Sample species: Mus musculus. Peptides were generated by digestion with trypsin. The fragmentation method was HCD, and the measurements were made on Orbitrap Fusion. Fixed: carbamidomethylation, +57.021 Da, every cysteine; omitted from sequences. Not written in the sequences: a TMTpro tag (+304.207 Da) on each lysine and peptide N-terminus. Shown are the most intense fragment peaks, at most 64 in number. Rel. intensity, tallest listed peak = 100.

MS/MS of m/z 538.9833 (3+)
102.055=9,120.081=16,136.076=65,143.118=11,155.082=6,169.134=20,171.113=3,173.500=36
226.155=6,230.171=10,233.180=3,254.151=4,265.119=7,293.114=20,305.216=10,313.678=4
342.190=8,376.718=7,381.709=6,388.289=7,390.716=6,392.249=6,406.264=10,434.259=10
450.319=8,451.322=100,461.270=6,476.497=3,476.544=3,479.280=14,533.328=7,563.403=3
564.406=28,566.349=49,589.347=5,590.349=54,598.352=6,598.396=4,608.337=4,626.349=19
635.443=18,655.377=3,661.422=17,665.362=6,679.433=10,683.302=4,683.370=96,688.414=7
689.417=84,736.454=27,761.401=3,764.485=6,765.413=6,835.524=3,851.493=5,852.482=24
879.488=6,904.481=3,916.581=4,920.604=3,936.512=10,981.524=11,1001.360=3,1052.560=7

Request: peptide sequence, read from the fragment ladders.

The precursor ion (m/z 538.9833, charge 3+) has a neutral mass of 1613.928 Da.

Stepping through the y ions from the C-terminus, beginning from water plus a proton (19.018):
y1 451.322: +432.304 = K(+304.21)
y2 566.349: +115.027 = D
y3 679.433: +113.084 = L/I
y4 736.454: +57.021 = G
y5 835.524: +99.070 = V
MH+ - last y ion: 779.41 = residues left unassigned

b series read N-terminus first; origin at a proton (1.007):
b1 392.249: +391.242 = S with the terminal +304.21
b2 479.280: +87.031 = S
b3 626.349: +147.069 = F
b4 683.370: +57.021 = G
b6 879.488: +196.118 = a gap that could be P + V
b7 936.512: +57.024 = G
How far from the last b ion to MH+ minus water? 660.41 = residues left unassigned

Across the two ladders, b 683.370 to the complement of y 835.524: 97.05 = P

The match is SSFGPVGLDK (calculated mass 1613.927 Da). The steps do not tell L from I, so the letters chosen there are not shown by the ladders.

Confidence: confident, 99%
Fragment matches: [(451.322, "y1"), (566.349, "y2"), (679.433, "y3"), (736.454, "y4"), (835.524, "y5"), (392.249, "b1"), (479.280, "b2"), (626.349, "b3"), (683.370, "b4"), (879.488, "b6"), (936.512, "b7"), (661.422, "y3-H2O"), (461.270, "b2-H2O"), (608.337, "b3-H2O"), (665.362, "b4-H2O"), (598.352, "a3"), (655.377, "a4"), (851.493, "a6"), (143.118, "int(GL-CO)"), (155.082, "int(GP)"), (171.113, "int(GL)"), (254.151, "int(GPV)"), (120.081, "Imm-F"), (305.216, "tag ion")]
Probably mixed in: EVGVYEALK (3+, m/z 539.32): b2 533.328, y2 564.406, b3 590.349, y3 635.443, b4 689.417, y4 764.485, b5 852.482, b6 981.524, b7 1052.560